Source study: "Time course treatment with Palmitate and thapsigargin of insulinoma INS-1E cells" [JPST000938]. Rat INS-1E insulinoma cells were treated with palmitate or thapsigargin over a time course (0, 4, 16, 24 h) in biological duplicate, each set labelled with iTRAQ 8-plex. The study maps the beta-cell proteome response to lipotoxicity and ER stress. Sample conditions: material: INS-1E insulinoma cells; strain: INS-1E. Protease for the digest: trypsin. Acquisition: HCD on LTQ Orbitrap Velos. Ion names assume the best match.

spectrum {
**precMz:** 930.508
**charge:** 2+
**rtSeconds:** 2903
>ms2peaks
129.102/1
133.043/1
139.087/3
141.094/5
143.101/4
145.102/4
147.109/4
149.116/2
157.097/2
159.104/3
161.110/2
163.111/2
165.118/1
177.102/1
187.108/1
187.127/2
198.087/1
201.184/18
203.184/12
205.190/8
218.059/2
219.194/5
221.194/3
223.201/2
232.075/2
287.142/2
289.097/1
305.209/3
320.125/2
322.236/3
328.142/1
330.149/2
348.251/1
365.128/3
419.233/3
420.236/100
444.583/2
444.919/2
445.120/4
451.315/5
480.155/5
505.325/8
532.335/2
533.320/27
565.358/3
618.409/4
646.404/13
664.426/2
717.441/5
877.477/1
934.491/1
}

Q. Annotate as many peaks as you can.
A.
451.315,y1 +K(+304.21)
565.358,y2 +N
664.426,y3 +V
420.236,b1 +(+304.21)-D
533.320,b2 +I
646.404,b3 +I
717.441,b4 +A
877.477,b5 +C(+57.02)
934.491,b6 +G
505.325,a2
618.409,a3
218.059,internal C(+57.02)G
232.075,internal AC(+57.02)
289.097,internal AC(+57.02)G
320.125,internal GFD
365.128,internal C(+57.02)GF
480.155,internal C(+57.02)GFD
133.043,C(cam) immonium
305.209,whole tag

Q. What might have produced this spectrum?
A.
- (+304.21)-DIIAC(+57.02)GFDVNK(+304.21), probability 0.99

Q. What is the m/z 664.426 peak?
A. It is y3 at m/z 664.426: the last 3 residues (VNK), charge 1+.

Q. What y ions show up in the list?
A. y1, y2 and y3.

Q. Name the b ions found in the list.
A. b1, b2, b3, b4, b5 and b6.